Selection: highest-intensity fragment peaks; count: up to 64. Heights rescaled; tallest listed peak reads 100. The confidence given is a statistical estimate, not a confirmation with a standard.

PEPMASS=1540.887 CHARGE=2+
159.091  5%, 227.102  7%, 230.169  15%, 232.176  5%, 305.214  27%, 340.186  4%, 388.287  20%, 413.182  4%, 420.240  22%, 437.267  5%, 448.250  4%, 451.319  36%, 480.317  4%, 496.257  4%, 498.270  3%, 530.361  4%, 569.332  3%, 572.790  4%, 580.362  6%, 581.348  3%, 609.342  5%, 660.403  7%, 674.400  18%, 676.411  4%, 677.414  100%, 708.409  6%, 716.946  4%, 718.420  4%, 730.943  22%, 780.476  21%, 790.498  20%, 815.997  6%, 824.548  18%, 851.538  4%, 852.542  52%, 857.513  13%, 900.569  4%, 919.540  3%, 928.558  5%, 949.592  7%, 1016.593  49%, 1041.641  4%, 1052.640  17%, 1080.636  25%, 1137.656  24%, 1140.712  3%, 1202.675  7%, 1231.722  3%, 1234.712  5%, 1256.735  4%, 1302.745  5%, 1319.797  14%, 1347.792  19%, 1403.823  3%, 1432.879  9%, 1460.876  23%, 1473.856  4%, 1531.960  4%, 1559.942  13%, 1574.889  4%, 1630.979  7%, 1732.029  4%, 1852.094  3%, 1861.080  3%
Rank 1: (+304.21)-DK(+304.21)PMGPLLVATFWPELPEK(+304.21)
Match probability: 99%
Monoisotopic mass: 3079.7602 Da
Cleavages seen: 18 of 18
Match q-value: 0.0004
Source protein: 72 kDa type IV collagenase (MMP2, P08253)
Location: 501-519
Taxon: Homo sapiens
Observed mass: 3079.759 Da
Residues whose order the peaks leave open: none
Ion assignments: 159.091 (W immonium); 227.102 (internal PE); 305.214 (whole tag); 340.186 (internal PEL); 413.182 (internal WPE); 420.240 (b1); 451.319 (y1); 496.257 (internal PMGPL); 530.361 (internal K(+304.21)P); 580.362 (y2); 609.342 (internal PMGPLL); 677.414 (y3); 718.420 (internal K(+304.21)PMG); 780.476 (b9²⁺); 790.498 (y4); 815.997 (b10²⁺); 824.548 (a2); 852.542 (b2); 857.513 (b11-H2O²⁺); 919.540 (y5); 949.592 (b3); 1016.593 (y6); 1052.640 (a4); 1080.636 (b4); 1137.656 (b5); 1202.675 (y7); 1234.712 (b6); 1319.797 (a7); 1347.792 (b7); 1432.879 (a8); 1460.876 (b8); 1531.960 (a9); 1559.942 (b9); 1630.979 (b10); 1732.029 (b11); 1861.080 (b12-H2O)

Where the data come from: Material from Homo sapiens was analysed. Conditions of this sample: strain: IMR-90; material: lung fibroblast culture supernatant (secretome); method: TMT multiplexed, Orbitrap Fusion Lumos; extract: tryptic peptides. Cleaved with trypsin.